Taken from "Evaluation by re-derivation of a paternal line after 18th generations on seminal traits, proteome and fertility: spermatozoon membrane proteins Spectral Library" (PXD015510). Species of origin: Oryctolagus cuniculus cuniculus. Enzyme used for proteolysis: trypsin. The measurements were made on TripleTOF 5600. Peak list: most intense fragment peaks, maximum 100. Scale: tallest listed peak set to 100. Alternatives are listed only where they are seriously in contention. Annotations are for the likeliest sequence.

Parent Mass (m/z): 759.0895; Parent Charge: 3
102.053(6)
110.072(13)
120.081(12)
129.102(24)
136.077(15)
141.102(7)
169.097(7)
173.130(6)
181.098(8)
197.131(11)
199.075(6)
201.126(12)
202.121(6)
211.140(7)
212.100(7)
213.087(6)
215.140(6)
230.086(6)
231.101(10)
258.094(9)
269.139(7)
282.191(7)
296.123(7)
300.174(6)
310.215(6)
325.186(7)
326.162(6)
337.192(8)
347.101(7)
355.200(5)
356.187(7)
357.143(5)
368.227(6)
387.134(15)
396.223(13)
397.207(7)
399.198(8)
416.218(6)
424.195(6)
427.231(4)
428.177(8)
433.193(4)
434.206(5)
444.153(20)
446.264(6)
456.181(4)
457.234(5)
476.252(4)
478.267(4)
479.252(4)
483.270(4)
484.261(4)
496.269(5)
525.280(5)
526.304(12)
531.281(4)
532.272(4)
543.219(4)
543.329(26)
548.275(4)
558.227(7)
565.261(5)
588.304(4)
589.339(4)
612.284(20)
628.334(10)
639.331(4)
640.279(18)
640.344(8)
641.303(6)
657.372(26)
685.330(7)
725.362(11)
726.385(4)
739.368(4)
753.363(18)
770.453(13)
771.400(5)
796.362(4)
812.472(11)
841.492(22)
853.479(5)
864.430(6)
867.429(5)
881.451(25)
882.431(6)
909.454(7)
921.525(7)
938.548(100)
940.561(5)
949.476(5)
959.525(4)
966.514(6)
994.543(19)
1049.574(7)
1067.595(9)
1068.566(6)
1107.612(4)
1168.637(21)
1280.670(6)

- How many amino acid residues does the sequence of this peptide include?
  21 residues long.

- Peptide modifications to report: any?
  Yes. Modification(s): carbamidomethylation on C4.

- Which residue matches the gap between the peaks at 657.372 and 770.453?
  The observed gap, 113.081, agrees with the residue mass of leucine or isoleucine (L/I), 113.084.

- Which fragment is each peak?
  310.215 int. PVL | 325.186 int. LNP | 347.101 int. C[Carbamidomethyl]EG | 387.134 int. PC[Carbamidomethyl]E | 396.223 int. PALN | 444.153 int. PC[Carbamidomethyl]EG | 446.264 y4 | 526.304 y5-17 | 543.329 y5 | 640.279 int. PC[Carbamidomethyl]EGPV | 640.344 y6-17 | 657.372 y6 | 685.330 b6 | 770.453 y7 | 841.492 y8 | 864.430 b8-17 | 881.451 b8 | 921.525 y9-17 | 938.548 y9 | 994.543 b9 | 1049.574 y10-18 | 1067.595 y10 | 1107.612 b10 | 1168.637 y11

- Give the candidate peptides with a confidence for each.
  #1 LKPC[Carbamidomethyl]EGPVLITEPALNPLASR | confident